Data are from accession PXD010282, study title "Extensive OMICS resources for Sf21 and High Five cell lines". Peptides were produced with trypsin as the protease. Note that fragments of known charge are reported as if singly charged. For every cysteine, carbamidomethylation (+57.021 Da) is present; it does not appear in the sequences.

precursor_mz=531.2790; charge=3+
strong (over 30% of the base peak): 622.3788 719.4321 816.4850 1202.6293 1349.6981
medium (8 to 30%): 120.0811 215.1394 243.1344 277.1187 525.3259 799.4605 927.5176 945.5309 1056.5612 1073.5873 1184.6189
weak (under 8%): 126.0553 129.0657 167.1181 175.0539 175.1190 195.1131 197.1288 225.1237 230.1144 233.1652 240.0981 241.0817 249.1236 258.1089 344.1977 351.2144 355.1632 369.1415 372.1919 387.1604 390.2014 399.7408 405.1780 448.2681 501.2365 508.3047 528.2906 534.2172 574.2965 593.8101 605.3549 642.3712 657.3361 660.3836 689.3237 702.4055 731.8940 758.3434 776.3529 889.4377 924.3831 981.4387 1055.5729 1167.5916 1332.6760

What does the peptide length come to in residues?
It contains 13 residues.

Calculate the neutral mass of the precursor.
1590.815 Da = 3 × (m/z − 1.00728).

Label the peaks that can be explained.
{"175.1190": "y(1)+", "525.3259": "y(4)+", "622.3788": "y(5)+", "719.4321": "y(6)+", "816.4850": "y(7)+", "945.5309": "y(8)+", "1073.5873": "y(9)+", "1202.6293": "y(10)+", "1349.6981": "y(11)+", "731.8940": "y(12)++", "243.1344": "b(2)+", "390.2014": "b(3)+", "776.3529": "b(6)+", "508.3047": "y(4)-NH3+", "605.3549": "y(5)-NH3+", "702.4055": "y(6)-NH3+", "799.4605": "y(7)-NH3+", "927.5176": "y(8)-H2O+", "1055.5729": "y(9)-H2O+", "1056.5612": "y(9)-NH3+", "528.2906": "y(9)-H2O++", "1184.6189": "y(10)-H2O+", "1332.6760": "y(11)-NH3+", "225.1237": "b(2)-H2O+", "372.1919": "b(3)-H2O+", "501.2365": "b(4)-H2O+", "758.3434": "b(6)-H2O+", "215.1394": "a(2)+", "167.1181": "internal-PP-CO", "195.1131": "internal-PP", "230.1144": "internal-EQ-CO", "240.0981": "internal-EQ-H2O", "249.1236": "internal-FE-CO", "258.1089": "internal-EQ", "277.1187": "internal-FE", "351.2144": "internal-PPR", "355.1632": "internal-QEP", "405.1780": "internal-FEQ", "448.2681": "internal-PPPR", "534.2172": "internal-FEQE", "642.3712": "internal-PPPPPR", "120.0811": "immonium F"}

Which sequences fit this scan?
ELFEQEPPPPPRR
Posterior probability: 0.99